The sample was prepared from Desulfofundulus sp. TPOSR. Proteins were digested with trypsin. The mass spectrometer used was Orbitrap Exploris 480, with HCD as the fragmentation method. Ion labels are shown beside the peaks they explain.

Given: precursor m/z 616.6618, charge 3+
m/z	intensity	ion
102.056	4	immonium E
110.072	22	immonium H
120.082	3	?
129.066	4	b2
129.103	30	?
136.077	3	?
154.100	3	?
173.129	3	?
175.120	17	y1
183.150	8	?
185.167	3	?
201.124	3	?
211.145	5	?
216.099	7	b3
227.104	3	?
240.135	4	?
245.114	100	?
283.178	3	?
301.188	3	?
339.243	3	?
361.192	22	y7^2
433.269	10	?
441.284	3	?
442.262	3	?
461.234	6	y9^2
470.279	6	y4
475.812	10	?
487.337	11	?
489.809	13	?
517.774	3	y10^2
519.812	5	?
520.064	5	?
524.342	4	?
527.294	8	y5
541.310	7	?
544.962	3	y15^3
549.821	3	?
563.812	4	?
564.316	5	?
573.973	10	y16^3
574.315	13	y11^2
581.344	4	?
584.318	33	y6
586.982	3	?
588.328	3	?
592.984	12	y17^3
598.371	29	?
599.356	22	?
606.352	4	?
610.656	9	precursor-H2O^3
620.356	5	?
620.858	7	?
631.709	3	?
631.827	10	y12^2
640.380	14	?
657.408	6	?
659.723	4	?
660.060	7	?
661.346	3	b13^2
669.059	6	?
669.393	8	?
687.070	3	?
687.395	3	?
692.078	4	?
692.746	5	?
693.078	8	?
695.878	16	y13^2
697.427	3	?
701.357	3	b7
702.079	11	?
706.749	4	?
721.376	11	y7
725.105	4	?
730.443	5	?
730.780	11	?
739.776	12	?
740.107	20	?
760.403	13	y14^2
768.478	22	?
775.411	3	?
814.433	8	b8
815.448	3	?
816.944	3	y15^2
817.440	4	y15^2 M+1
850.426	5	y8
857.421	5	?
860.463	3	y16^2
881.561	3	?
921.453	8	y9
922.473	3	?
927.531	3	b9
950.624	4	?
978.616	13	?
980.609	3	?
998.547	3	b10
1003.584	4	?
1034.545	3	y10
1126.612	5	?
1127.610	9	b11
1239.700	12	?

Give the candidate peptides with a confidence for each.
AGSLEKDLLAEHGGPTPR [confident]